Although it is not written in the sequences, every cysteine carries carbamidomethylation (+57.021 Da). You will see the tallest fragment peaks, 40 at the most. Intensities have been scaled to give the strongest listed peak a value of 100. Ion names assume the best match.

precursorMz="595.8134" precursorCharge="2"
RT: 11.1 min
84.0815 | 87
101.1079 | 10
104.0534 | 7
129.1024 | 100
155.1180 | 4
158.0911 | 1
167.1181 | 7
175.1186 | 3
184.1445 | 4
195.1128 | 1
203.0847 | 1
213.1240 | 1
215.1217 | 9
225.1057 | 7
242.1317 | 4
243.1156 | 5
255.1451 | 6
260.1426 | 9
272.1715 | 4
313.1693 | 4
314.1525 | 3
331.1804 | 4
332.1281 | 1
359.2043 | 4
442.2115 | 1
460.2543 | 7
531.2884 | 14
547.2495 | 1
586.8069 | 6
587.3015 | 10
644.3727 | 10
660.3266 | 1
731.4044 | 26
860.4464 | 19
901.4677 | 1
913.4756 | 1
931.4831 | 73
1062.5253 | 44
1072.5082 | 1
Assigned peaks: 175.1186 is y1; 272.1715 is y2; 359.2043 is y3; 460.2543 is y4; 531.2884 is y5; 644.3727 is y6; 731.4044 is y7; 860.4464 is y8; 931.4831 is y9; 1062.5253 is y10; 260.1426 is b2; 331.1804 is b3; 547.2495 is b5; 158.0911 is y1-NH3; 255.1451 is y2-NH3; 913.4756 is y9-H2O; 242.1317 is b2-H2O; 243.1156 is b2-NH3; 313.1693 is b3-H2O; 314.1525 is b3-NH3; 442.2115 is b4-H2O; 101.1079 is a1; 586.8069 is precursor-H2O++; 587.3015 is precursor-NH3++; 203.0847 is int(MA); 332.1281 is int(MAE); 84.0815 is imm K-NH3; 104.0534 is imm M
Putative IDs:
#1 KMAESLATSPR [almost certain]
Calculated mass: 1189.6125 Da
Precursor mass error: -0.2 ppm
Matched intensity: 73%
Bond coverage: 10 of 10
Protein's organism: Myxococcus xanthus
Observed mass: 1189.612 Da
Order not fixed by the main ion series: none

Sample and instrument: The analysed material came from Myxococcus xanthus DK 1622. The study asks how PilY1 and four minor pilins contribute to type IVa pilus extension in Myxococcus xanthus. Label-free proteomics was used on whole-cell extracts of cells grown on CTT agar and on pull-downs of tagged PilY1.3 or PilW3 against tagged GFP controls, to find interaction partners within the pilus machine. Recorded for this sample: strain: DK1622 derivative. Enzyme: trypsin. The instrument was Q Exactive.